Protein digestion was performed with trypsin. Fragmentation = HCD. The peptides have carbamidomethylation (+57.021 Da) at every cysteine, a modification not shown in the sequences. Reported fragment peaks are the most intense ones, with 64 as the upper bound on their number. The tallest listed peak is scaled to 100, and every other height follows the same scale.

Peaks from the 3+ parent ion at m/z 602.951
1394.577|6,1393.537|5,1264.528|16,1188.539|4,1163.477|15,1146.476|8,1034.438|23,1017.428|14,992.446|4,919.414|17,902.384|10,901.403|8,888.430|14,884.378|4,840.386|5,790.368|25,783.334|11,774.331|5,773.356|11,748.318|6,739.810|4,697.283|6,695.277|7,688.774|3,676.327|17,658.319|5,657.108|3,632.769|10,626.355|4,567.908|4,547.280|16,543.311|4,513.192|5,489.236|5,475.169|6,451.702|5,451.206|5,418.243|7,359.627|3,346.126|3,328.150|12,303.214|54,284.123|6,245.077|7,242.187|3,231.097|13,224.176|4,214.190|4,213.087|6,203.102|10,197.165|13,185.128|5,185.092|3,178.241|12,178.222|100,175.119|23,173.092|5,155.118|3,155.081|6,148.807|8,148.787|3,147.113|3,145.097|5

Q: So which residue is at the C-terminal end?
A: Arginine, symbol R.

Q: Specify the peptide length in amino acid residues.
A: A total of 15 residues.

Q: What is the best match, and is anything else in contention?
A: KIATETEDENEEDKR, high

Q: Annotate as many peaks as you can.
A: int AT-CO 145.10 | int AT-H2O 155.08 | int AT 173.09 | y1 175.12 | int IA 185.13 | int TE-CO 203.10 | int TE-H2O 213.09 | a2 214.19 | b2-H2O 224.18 | int TE 231.10 | b2 242.19 | int ED 245.08 | y2 303.21 | int TED 346.13 | y3 418.24 | y7-H2O(2+) 451.21 | y7-NH3(2+) 451.70 | int ETED 475.17 | b5 543.31 | y4 547.28 | b6-H2O 626.36 | y10(2+) 632.77 | y5-H2O 658.32 | y5 676.33 | y11-NH3(2+) 688.77 | y11(2+) 697.28 | y13-H2O(2+) 774.33 | y13(2+) 783.33 | y6 790.37 | b8 888.43 | y7-H2O 901.40 | y7-NH3 902.38 | y7 919.41 | y8-NH3 1017.43 | y8 1034.44 | y9 1163.48 | y10 1264.53

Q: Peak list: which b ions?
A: b2, b5 and b8.

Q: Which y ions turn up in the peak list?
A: y1, y2, y3, y4, y5, y6, y7, y8, y9, y10, y11 and y13.